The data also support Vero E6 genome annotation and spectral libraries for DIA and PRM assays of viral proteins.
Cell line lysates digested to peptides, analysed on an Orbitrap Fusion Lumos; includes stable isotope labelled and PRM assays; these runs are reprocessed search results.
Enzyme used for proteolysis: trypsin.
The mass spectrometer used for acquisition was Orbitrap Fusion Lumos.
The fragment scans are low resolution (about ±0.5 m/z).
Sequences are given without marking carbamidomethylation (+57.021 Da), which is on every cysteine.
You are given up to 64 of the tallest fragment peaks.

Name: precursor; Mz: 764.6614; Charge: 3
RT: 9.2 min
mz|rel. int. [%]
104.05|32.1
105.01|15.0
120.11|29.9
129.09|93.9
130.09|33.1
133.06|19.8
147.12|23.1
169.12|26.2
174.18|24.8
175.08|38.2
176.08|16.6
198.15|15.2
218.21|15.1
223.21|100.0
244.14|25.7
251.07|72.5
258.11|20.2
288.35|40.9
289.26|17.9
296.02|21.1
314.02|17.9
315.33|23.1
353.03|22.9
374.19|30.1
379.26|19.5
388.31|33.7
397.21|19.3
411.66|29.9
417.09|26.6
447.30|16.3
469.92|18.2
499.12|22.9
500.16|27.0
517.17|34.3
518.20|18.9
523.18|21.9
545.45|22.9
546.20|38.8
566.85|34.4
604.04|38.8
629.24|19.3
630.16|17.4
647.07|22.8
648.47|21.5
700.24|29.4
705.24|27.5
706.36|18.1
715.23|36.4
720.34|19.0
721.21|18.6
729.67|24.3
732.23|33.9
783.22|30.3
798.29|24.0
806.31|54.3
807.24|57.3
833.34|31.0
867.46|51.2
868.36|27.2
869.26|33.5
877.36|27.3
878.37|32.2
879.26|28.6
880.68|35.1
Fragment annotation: 175.08 (y(1)) | 288.35 (y(2)) | 417.09 (y(3)) | 545.45 (y(4)) | 705.24 (y(5)) | 806.31 (y(6)) | 877.36 (y(7)) | 720.34 (b(6)) | 104.05 (immonium M) | 120.11 (immonium F)
Ranked matches: {"KACAECFMAVSCATCQEIR": "99%"}
Modifications: only the fixed ones
Monoisotopic mass: 2290.9625 Da
Intensity explained: 17%
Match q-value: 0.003
Measured neutral mass: 2290.962 Da